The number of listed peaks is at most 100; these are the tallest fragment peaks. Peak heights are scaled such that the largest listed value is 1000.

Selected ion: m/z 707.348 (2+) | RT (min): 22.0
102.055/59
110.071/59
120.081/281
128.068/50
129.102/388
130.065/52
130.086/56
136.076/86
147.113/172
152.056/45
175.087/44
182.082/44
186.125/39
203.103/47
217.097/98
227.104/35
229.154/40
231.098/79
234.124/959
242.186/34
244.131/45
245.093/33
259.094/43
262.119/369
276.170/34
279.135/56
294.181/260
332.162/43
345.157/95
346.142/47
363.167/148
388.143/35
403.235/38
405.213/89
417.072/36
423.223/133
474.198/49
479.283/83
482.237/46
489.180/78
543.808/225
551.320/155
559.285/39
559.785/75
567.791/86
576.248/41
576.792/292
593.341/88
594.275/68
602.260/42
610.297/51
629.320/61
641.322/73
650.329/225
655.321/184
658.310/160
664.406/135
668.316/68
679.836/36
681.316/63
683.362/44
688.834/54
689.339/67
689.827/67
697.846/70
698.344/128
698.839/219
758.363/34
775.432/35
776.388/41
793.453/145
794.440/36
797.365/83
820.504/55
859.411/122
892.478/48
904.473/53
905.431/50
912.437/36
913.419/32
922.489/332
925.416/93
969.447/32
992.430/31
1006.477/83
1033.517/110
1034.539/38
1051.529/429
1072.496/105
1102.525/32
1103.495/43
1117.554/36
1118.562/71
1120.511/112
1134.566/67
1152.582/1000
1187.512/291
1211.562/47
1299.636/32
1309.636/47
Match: NFTEEELKEFK (prob. 0.99)
Molecular formula: C64H96N14O22 | Monoisotopic mass: 1412.6824 Da | Protein match: Dissimilatory sulfite reductase alpha subunit (SAMN02745219_00872, A0A1M6D9M2) | Residues: 26-36 | Precursor neutral mass: 1412.681 Da | Order not shown by the fragments: none
Marked peaks: y1 = 147.11 | y2 = 294.18 | y3 = 423.22 | y4 = 551.32 | y5 = 664.41 | y6 = 793.45 | y7 = 922.49 | y8 = 1051.53 | y9 = 1152.58 | y9²⁺ = 576.79 | y10 = 1299.64 | y10²⁺ = 650.33 | b2 = 262.12 | b3 = 363.17 | b9 = 1120.51 | y1-H2O = 129.10 | y1-NH3 = 130.09 | y2-H2O = 276.17 | y3-H2O = 405.21 | y6-H2O = 775.43 | y7-H2O = 904.47 | y8-H2O = 1033.52 | y9-H2O = 1134.57 | y9-H2O²⁺ = 567.79 | y10-H2O²⁺ = 641.32 | b2-NH3 = 245.09 | b3-H2O = 345.16 | b3-NH3 = 346.14 | b4-H2O = 474.20 | b9-NH3 = 1103.50 | a2 = 234.12 | parent-H2O²⁺ = 698.34 | parent-NH3²⁺ = 698.84 | int(TE-CO) = 203.10 | int(TE) = 231.10 | int(LK) = 242.19 | int(EE) = 259.09 | int(TEEE) = 489.18 | Imm-E = 102.06 | Imm-F = 120.08

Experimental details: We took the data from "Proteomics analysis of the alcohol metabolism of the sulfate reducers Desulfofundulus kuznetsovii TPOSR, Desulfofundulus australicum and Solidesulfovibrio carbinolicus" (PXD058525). Experimental condition: organism: Desulfofundulus kuznetsovii; strain: TPOSR; material: cells; genotype: wild type; treatment: electron donor: butanol; dose: 5 mM; medium: sulfate basal medium with cobalt and vitamin B12; time: mid-exponential phase; setting: 55 °C. The peptides result from digestion with trypsin. For these measurements the instrument was Orbitrap Exploris 480 and fragmentation was done by HCD.